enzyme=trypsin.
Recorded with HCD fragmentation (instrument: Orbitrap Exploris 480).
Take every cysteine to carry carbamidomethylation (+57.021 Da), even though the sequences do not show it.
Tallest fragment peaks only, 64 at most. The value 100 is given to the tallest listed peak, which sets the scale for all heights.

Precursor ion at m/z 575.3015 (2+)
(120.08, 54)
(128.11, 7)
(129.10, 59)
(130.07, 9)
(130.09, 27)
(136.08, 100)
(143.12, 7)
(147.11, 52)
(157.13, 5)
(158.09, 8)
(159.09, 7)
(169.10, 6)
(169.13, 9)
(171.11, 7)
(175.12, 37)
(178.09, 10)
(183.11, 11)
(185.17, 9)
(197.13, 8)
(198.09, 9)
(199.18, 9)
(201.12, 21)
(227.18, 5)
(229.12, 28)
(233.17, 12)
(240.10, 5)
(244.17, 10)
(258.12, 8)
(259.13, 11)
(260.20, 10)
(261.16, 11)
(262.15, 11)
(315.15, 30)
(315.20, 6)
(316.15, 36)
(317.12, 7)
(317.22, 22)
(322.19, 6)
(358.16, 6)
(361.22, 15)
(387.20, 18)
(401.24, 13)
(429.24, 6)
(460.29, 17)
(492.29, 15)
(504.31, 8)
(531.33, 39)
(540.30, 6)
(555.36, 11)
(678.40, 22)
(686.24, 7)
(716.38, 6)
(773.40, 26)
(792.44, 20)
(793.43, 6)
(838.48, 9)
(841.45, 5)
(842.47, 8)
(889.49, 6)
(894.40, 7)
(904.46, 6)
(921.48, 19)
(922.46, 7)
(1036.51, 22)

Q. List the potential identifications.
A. LDENFAVVSR (99%)

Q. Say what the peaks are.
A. imm. F at 120.08 | y1-17 at 158.09 | y1 at 175.12 | a2 at 201.12 | b2 at 229.12 | y2 at 262.15 | b3 at 358.16 | y3 at 361.22 | y4 at 460.29 | y5 at 531.33 | y6 at 678.40 | y7 at 792.44 | y8-17 at 904.46 | y8 at 921.48 | y9 at 1036.51

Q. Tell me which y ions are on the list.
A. y1, y2, y3, y4, y5, y6, y7, y8 and y9.